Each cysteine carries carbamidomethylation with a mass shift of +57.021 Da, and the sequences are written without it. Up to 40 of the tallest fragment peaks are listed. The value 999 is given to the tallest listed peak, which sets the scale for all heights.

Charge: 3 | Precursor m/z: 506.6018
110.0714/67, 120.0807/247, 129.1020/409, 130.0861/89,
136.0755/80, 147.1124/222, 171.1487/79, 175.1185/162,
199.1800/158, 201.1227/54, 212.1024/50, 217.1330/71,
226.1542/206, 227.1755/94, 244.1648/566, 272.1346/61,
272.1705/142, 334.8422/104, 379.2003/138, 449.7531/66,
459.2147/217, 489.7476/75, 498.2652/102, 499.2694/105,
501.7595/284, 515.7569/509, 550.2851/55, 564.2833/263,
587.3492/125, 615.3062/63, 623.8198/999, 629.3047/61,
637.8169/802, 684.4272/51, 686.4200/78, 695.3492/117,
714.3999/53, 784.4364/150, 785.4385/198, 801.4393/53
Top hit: RDTIRDCIPFPK
Certainty: near certain
PTMs: only the fixed ones
Monoisotopic mass: 1516.7820 Da
Precursor mass error: +1.0 ppm
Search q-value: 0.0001
Neutral mass: 1516.784 Da
Order not fixed by the main ion series: R1-D2, T3-D6
Annotation: y1 (147.11) | y2 (244.16) | b2 (272.13) | b6++ (379.20) | b7++ (459.21) | b8++ (515.76) | b9++ (564.28) | b10++ (637.82) | y1-H2O (129.10) | y1-NH3 (130.09) | y2-H2O (226.15) | b10-NH3++ (629.30) | imm(F) (120.08)

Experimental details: Organism: Moorella thermoacetica ATCC 39073. Recorded for this sample: strain: ATCC 39073; material: spores; treatment: sporulation at 55 °C; medium: meat liver agar; extract: total spore protein extract. Proteolytic enzyme: trypsin. Precursors were fragmented using HCD; instrument: Exactive Plus.